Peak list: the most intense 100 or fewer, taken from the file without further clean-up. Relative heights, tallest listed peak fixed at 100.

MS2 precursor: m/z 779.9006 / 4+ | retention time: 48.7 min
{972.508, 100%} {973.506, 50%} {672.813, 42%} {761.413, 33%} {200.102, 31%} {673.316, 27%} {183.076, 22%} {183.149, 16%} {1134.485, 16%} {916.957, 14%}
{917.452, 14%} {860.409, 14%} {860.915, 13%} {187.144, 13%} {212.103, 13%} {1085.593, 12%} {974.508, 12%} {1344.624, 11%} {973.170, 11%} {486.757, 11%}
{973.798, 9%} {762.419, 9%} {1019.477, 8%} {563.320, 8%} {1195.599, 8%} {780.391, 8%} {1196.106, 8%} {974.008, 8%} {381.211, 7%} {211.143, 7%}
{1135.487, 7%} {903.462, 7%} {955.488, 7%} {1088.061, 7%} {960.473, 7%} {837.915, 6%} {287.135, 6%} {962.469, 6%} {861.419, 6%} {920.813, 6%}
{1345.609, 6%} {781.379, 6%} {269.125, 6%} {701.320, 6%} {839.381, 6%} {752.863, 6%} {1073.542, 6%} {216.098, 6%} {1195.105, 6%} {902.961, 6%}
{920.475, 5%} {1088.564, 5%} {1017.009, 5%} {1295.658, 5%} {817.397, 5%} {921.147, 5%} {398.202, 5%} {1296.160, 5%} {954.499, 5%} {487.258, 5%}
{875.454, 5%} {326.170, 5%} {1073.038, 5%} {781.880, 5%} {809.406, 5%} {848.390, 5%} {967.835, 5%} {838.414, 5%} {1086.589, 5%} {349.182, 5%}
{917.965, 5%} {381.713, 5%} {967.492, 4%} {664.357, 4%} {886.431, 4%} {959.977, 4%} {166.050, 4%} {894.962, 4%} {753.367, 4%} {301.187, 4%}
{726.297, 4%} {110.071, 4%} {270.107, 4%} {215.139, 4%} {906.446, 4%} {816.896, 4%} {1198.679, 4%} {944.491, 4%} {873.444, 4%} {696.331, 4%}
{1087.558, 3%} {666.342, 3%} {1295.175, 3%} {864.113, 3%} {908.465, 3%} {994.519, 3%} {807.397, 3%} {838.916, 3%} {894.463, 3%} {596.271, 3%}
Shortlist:
1) AQSAGLSISQHLLSGC(+57.02)HGNIIPNPTTLSSR, 0.99
Cleavages seen: 14 of 29
Precursor neutral mass: 3115.573 Da
Peak identities:
mz,ion
110.071,Imm-H
183.076,b(2)-NH3
183.149,int IP-CO
187.144,int TL-CO
200.102,b(2)
211.143,int IP
212.103,int PN
215.139,int TL
216.098,int QS
269.125,b(3)-H2O
270.107,b(3)-NH3
287.135,b(3)
349.182,y(3)
381.211,y(7)++
381.713,y(7)++ 13C
486.757,y(9)++
487.258,y(9)++ 13C
563.320,y(5)
664.357,y(6)
761.413,y(7)
762.419,y(7) 13C
875.454,y(8)
920.475,y(26)+++
920.813,y(26)+++ 13C
921.147,y(26)+++ 13C2
954.499,y(9)-H2O
955.488,y(9)-NH3
972.508,y(9)
973.170,y(28)+++
973.506,y(9) 13C
974.508,y(9) 13C2
1073.038,b(21)++
1073.542,b(21)++ 13C
1085.593,y(10)
1086.589,y(10) 13C
1087.558,y(20)++
1088.061,y(20)++ 13C
1088.564,y(20)++ 13C2
1195.105,y(22)++
1195.599,y(22)++ 13C
1196.106,y(22)++ 13C2
1198.679,y(11)
1295.175,y(24)++

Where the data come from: Experimental condition: run type: standard. Precursors were fragmented using HCD. No biological sample was used; the peptides were synthesised.